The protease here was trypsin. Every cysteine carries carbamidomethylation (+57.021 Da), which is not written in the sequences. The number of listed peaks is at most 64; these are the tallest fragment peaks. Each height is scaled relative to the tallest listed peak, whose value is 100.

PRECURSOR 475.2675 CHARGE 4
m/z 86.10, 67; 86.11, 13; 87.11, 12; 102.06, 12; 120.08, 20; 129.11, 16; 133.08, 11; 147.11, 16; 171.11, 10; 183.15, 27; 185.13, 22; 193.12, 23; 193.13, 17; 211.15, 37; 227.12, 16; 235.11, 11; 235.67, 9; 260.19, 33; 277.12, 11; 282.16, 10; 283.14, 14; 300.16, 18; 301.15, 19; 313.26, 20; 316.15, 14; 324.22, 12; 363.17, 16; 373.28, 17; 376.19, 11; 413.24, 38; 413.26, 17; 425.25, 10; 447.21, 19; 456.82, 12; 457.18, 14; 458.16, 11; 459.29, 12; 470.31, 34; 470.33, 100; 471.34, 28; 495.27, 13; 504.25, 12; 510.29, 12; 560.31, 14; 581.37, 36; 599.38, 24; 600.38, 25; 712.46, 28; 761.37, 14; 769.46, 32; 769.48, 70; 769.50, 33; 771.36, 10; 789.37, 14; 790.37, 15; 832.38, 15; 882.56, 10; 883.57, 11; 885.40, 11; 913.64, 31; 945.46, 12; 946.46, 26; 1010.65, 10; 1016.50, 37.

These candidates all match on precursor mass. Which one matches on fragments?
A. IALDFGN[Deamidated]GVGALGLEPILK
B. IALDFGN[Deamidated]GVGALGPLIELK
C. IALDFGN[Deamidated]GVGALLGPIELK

Result: A, IALDFGN[Deamidated]GVGALGLEPILK. Matched b and y ions per candidate: 14 for A, 10 for B and 10 for C.

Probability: 90%
Peak identities: {"y1": 147.11, "y3": 373.28, "y4": 470.33, "y4^2": 235.67, "y5": 599.38, "y6": 712.46, "y7": 769.48, "y8": 882.56, "b2": 185.13, "b4": 413.24, "b5": 560.31, "b8": 789.37, "b10": 945.46, "b11": 1016.50, "y5-18": 581.37, "b8-18": 771.36, "int LDF": 376.19, "immonium F": 120.08, "y8 iso1": 883.57}